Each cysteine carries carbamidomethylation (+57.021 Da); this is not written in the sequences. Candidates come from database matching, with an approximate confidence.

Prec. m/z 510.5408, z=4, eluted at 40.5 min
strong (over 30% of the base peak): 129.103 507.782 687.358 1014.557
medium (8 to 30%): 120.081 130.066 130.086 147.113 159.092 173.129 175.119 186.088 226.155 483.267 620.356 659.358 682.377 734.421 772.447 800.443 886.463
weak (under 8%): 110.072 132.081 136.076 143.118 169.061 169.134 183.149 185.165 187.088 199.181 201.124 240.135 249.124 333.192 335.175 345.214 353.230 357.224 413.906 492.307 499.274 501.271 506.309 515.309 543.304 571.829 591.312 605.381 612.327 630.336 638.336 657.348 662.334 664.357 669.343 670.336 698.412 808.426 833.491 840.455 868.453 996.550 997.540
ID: RLSWSGIPKPVRPMTWK, probability 99%
Mods: none
Calculated mass: 2038.1299 Da
Precursor mass error: +2.1 ppm
Matched intensity: 70%
Bond coverage: 10 of 16
Organism: Homo sapiens
Observed mass: 2038.134 Da
Peaks accounted for: y1 = 147.113 | y2 = 333.192 | y5 = 662.334 | y8 = 1014.557 | y8^2 = 507.782 | y9^2 = 571.829 | y10^2 = 620.356 | y10^3 = 413.906 | b3 = 357.224 | b4 = 543.304 | b5 = 630.336 | b6 = 687.358 | b7 = 800.443 | y1-18 = 129.103 | y1-17 = 130.086 | y8-18 = 996.550 | y8-17^2 = 499.274 | b5-18 = 612.327 | b6-18 = 669.343 | b6-17 = 670.336 | b6-18^2 = 335.175 | a4 = 515.309 | a6 = 659.358 | a7 = 772.447 | internal LS-28 = 173.129 | internal LS = 201.124 | internal PK = 226.155 | internal PVR = 353.230 | imm(W) = 159.092

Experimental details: Biological source: Homo sapiens. Proteins were subjected to digestion with trypsin. Fragmentation: HCD.